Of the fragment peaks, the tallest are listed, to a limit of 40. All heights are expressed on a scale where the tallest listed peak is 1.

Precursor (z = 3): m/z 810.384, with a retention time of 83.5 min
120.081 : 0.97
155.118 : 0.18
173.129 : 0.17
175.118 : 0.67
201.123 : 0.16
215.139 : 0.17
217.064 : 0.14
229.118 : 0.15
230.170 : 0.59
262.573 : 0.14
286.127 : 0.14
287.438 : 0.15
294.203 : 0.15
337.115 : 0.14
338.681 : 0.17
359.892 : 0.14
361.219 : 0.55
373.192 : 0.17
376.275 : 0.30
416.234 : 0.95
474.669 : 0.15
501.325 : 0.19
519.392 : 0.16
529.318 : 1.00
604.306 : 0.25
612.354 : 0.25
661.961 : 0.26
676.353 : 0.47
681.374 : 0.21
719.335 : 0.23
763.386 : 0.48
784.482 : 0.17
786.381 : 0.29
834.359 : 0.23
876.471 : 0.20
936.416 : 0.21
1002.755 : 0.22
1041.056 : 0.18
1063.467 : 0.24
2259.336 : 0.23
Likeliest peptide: (+229.16)-ADIM(+15.99)SIFDDLTQDDQDSVR (very strong, 99%)
Chemical formula: C98[13C]4H162N25[15N]O40S
Monoisotopic mass: 2428.1267 Da
Intensity explained: 67%
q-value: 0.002
Protein match: Phosphatase PP2A regulatory subunit A/Splicing factor 3B subunit 1-like HEAT repeat domain-containing protein (KIW84_066139, A0A9D4WGY5)
Residues: 201-219
Measured neutral mass: 2428.130 Da
Peak labels:
529.318 b3
120.081 F immonium
416.234 b2
175.118 y1
230.170 cleaved tag
361.219 y3
763.386 b5
676.353 b4
604.306 y5
612.354 b4-CH4SO
1063.467 y9
834.359 y7
719.335 y6
876.471 b6
501.325 a3
173.129 internal SI-CO
215.139 internal LT
201.123 internal SI
229.118 internal DI

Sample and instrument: The sample is from Lathyrus oleraceus subsp. oleraceus. Sample details: material: seed protein isolate. The enzyme used for digestion was trypsin. Instrument and fragmentation method: Q Exactive, HCD.